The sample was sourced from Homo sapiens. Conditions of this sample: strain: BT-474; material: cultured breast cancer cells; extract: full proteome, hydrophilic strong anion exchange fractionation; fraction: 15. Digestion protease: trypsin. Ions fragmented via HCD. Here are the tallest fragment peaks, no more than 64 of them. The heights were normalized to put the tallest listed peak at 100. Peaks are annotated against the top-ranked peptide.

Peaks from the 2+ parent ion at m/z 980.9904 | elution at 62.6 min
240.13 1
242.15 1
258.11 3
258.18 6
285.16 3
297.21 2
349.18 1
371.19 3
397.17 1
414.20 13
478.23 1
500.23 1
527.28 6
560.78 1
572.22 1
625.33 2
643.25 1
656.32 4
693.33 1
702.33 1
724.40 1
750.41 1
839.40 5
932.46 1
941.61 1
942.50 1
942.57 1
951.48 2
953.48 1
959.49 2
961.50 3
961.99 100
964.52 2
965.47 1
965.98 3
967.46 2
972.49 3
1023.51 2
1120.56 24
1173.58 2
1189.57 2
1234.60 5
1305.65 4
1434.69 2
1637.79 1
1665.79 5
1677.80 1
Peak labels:
ion	m/z
b2	285.16
y3	349.18
int. QEL	371.19
b3-NH3	397.17
b3	414.20
int. QELE	500.23
b4	527.28
y10(2+)	560.78
y5	625.33
b5	656.32
y6	724.40
y9	1023.51
y10	1120.56
y11	1234.60
y12	1305.65
y13	1434.69
Peptide: (carb)-LQELEANPPSDVYLSSR
P(correct): 90%
Modifications: carbamylation on the N-terminus | Monoisotopic mass: 1959.9538 Da | Bond coverage: 10 of 16 | Order not shown by the fragments: L1-Q2, P9-D11, Y13-L14, S15-R17